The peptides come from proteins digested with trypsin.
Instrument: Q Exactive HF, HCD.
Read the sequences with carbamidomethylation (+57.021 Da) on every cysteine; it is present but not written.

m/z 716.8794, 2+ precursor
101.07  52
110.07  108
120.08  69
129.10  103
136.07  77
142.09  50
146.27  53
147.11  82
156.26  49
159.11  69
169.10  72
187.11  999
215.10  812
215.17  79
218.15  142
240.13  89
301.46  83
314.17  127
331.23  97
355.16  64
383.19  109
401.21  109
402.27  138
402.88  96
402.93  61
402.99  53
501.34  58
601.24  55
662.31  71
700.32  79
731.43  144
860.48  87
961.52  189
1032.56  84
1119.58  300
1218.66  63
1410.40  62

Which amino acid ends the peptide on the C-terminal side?
K, lysine.

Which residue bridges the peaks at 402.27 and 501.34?
The observed gap, 99.07, agrees with the residue mass of valine (V), 99.07.

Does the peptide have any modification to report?
No.

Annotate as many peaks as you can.
y1 147.11, y2 218.15, y3 331.23, y4 402.27, y5 501.34, y7 731.43, y8 860.48, y9 961.52, y10 1032.56, y11 1119.58, y12 1218.66, b2 215.10, b3 314.17, b4 401.21, y1-H2O 129.10, b4-H2O 383.19, a2 187.11

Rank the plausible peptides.
DVVSATETEVALAK 0.99

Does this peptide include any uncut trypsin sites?
Missed sites: 0.

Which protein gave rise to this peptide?
Microtubule-associated protein (A0A480TI18), residues 264 to 277 (not unique: other genes encoding it, 7).